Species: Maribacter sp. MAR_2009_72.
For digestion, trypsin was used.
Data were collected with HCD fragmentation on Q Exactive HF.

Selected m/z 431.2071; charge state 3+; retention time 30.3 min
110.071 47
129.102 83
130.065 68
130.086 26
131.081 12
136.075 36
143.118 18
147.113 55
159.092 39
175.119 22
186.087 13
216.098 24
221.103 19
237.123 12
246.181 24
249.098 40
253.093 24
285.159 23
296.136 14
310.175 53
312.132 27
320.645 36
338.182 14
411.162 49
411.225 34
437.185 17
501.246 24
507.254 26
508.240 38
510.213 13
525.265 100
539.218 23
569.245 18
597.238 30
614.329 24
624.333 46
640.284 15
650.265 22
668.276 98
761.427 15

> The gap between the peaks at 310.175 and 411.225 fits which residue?
Here the gap is 101.050, a match for threonine (T) with its residue mass of 101.048.

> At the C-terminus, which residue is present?
Lysine, i.e. K.

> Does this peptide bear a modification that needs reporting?
No, none.

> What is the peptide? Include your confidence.
- SAHDWAVNTYK [99%]

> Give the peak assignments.
immonium H at 110.07, y1-H2O+ at 129.10, y1-NH3+ at 130.09, a2+ at 131.08, immonium Y at 136.08, y1+ at 147.11, immonium W at 159.09, int. NT at 216.10, int. HD at 253.09, b3+ at 296.14, y2+ at 310.18, b4+ at 411.16, y3+ at 411.23, y4-H2O+ at 507.25, y4-NH3+ at 508.24, y4+ at 525.27, a5+ at 569.25, b5+ at 597.24, y5+ at 624.33, a6+ at 640.28, b6-H2O+ at 650.27, b6+ at 668.28

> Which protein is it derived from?
Carboxypeptidase Q (SAMN05192545_3094, A0ABY0UVB2, Maribacter dokdonensis), residues 62 to 72; the same sequence is also encoded elsewhere (other genes: 2).

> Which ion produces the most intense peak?
For m/z 525.265, the assignment is y4+: the last 4 residues (NTYK), charge 1+.

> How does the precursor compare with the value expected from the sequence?
Calculated m/z 431.2070 implies an error of +0.1 ppm.

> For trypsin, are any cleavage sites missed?
Missed sites: 0.